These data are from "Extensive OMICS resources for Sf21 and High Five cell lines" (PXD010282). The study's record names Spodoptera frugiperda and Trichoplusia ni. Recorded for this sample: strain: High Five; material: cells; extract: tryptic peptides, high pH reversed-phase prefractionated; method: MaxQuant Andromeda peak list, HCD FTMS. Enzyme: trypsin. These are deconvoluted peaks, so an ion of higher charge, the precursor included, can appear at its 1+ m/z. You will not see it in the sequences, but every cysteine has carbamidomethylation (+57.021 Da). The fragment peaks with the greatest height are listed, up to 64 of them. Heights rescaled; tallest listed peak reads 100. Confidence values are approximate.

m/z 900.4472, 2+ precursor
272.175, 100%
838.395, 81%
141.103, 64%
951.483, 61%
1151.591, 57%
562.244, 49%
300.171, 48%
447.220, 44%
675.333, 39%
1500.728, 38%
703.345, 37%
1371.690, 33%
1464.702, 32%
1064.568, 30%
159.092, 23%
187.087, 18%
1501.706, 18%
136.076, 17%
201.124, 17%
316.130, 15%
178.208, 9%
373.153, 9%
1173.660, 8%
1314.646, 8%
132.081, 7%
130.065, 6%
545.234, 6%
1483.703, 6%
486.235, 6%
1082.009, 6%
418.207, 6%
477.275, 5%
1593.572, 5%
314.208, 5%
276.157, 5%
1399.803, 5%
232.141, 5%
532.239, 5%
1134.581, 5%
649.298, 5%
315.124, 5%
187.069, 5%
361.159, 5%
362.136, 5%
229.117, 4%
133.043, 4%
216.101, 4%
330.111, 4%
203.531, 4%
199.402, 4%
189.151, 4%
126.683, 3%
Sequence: LWEGYSLLYIDGNEK
Confidence in the match: confident
Next best: -
Calculated mass: 1798.8778 Da
Order not shown by the fragments: L1-W2, G12-N13, E14-K15
Annotated peaks:
276.157,y2
447.220,y4
562.244,y5
675.333,y6
838.395,y7
951.483,y8
1064.568,y9
1151.591,y10
1314.646,y11
1371.690,y12
1500.728,y13
300.171,b2
486.235,b4
649.298,b5
1134.581,y10-NH3
1483.703,y13-NH3
272.175,a2
201.124,int. SL
229.117,int. ID
314.208,int. SLL
316.130,int. WE
373.153,int. WEG
477.275,int. YSLL
136.076,Imm-Y
159.092,Imm-W